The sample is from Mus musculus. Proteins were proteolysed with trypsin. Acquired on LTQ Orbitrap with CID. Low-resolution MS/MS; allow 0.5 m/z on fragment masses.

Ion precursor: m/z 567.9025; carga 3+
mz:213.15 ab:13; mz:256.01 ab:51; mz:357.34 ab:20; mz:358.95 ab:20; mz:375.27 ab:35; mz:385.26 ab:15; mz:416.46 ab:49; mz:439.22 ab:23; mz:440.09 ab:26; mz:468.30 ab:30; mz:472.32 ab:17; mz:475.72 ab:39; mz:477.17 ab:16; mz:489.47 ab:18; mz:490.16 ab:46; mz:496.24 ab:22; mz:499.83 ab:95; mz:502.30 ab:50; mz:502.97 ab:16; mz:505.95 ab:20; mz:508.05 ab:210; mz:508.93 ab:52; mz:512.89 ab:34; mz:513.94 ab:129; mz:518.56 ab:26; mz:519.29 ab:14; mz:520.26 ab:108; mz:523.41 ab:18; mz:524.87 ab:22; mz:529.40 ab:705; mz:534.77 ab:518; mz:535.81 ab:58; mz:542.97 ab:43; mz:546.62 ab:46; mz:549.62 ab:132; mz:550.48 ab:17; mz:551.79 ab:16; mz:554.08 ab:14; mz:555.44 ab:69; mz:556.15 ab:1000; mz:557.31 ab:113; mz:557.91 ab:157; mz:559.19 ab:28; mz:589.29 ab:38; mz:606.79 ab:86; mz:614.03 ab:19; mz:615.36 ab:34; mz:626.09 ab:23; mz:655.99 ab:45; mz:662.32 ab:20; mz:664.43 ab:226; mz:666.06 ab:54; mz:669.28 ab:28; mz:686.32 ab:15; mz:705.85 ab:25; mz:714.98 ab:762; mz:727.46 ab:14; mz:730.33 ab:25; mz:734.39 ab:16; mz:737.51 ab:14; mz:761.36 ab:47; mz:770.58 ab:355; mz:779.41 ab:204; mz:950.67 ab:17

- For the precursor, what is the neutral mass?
  1700.686 Da, calculated as (m/z − 1.00728) × 3.

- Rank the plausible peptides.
  GSETDVDS(ph)DGGAVREK
Reliability: confident, 99%

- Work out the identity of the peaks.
  256.01 (b3-H2O+), 375.27 (b4+), 416.46 (y8++), 490.16 (b5+), 499.83 (y9++), 508.05 (y10-H3PO4++), 520.26 (y14+++), 534.77 (precursor-H3PO4+++), 589.29 (b6+), 606.79 (y11++), 615.36 (y12-H3PO4++), 664.43 (y12++), 666.06 (y13-H3PO4++), 714.98 (y13++), 730.33 (y14-H3PO4++), 779.41 (y14++)

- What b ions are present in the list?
  b4, b5 and b6.

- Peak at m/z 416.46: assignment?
  Identity of m/z 416.46: y8++ - the last 8 residues (DGGAVREK), charge 2+.